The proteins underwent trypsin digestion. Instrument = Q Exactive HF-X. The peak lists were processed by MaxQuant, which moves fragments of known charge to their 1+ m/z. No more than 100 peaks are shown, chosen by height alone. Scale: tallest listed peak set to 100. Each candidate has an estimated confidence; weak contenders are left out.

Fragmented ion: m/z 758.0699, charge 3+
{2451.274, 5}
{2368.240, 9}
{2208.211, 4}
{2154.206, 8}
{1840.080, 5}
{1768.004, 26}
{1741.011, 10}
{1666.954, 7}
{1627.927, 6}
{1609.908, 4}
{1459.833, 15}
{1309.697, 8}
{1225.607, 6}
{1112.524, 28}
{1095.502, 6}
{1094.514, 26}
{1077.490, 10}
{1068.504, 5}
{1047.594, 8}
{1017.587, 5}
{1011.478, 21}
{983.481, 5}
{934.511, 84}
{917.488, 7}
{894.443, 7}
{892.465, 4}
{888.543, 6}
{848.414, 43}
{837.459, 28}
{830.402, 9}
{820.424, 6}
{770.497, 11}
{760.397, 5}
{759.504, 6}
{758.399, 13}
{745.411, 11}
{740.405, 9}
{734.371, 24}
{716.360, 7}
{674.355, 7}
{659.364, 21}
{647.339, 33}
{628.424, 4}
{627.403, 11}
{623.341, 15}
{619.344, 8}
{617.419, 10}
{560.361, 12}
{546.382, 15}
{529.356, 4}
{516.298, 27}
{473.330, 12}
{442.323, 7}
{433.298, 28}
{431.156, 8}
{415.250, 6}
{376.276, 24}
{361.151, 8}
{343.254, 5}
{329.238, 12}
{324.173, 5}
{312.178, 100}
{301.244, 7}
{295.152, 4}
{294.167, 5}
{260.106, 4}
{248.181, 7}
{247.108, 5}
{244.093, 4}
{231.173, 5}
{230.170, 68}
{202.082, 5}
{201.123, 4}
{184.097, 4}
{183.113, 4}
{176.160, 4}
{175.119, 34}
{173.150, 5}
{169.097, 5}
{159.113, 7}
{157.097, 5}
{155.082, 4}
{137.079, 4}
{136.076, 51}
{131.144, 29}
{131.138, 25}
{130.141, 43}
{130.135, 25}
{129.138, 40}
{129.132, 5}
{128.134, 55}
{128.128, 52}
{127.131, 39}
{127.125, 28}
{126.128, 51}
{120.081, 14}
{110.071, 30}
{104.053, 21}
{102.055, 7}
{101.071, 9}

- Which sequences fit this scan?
  * (tmt)-ANTMSNYTLLPPSLLDHR - 99%

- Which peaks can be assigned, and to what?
  104.05: Imm-M
110.07: Imm-H
126.13: tag reporter
127.13: tag reporter
127.13: tag reporter
128.13: tag reporter
128.13: tag reporter
129.13: tag reporter
129.14: tag reporter
130.14: tag reporter
130.14: tag reporter
131.14: tag reporter
131.14: tag reporter
136.08: Imm-Y
137.08: Imm-Y isotope
175.12: y1
183.11: SL-H2O internal
201.12: SL internal
202.08: SN internal
230.17: intact tag
231.17: intact tag isotope
294.17: y2-H2O
295.15: y2-NH3
312.18: y2
415.25: b2
516.30: b3
619.34: a4
623.34: PPSLLD internal
647.34: b4
716.36: b5-H2O
734.37: b5
740.41: y6
820.42: y7-NH3
830.40: b6-H2O
837.46: y7
848.41: b6
917.49: y8-NH3
934.51: y8
983.48: a7
1011.48: b7
1047.59: y9
1094.51: b8-H2O
1095.50: b8-NH3
1112.52: b8
1225.61: b9

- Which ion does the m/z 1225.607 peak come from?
  It is b9 at m/z 1225.607: the first 9 residues (ANTMSNYTL), charge 1+.

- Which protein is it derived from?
  Sulfotransferase 2B1 (SULT2B1, O00204), residues 251 to 268.